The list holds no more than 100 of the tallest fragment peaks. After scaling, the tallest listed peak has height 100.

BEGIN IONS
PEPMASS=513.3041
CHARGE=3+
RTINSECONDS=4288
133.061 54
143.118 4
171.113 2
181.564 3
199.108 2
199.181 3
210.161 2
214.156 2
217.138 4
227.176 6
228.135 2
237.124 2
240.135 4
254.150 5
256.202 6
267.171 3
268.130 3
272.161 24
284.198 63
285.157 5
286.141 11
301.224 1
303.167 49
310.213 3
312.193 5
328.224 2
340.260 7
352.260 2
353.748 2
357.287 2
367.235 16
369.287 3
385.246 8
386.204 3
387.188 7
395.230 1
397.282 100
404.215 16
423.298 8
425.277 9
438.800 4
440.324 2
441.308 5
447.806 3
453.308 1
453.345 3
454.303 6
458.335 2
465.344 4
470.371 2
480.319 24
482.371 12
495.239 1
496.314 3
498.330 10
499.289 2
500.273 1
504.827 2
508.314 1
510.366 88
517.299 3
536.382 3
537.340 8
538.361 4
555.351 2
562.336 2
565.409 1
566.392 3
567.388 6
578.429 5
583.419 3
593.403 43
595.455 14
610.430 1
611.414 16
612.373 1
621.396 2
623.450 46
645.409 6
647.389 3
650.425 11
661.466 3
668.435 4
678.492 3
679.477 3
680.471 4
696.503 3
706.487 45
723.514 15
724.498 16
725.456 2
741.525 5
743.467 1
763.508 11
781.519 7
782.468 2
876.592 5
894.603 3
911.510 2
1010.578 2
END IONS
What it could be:
* MLK(+42.01)LVEHPFLIR 0.90
Mods: acetylation on K3
Monoisotopic mass: 1536.8850 Da
Error: +3.5 ppm
Bond coverage: 6 of 11
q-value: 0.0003
From protein: cAMP-dependent protein kinase type 2 (TPK2, P06245)
Residues: 121-132
Taxon: Saccharomyces cerevisiae
Stretches of unproven order: M1-L2, P8-R12
Peaks accounted for: 645.41 (y5), 782.47 (y6), 911.51 (y7), 1010.58 (y8), 562.34 (y9++), 647.39 (y10++), 217.14 (a2), 143.12 (Imm-K(ac))

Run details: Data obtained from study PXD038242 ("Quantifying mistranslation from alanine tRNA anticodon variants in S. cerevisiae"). Taxonomy: Saccharomyces cerevisiae. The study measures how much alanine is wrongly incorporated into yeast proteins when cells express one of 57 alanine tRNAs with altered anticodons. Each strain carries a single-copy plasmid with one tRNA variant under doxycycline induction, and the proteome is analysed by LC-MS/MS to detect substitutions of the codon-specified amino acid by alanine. The protein sample was treated with trypsin for digestion. MS2 spectra: HCD, acquired on Orbitrap Eclipse.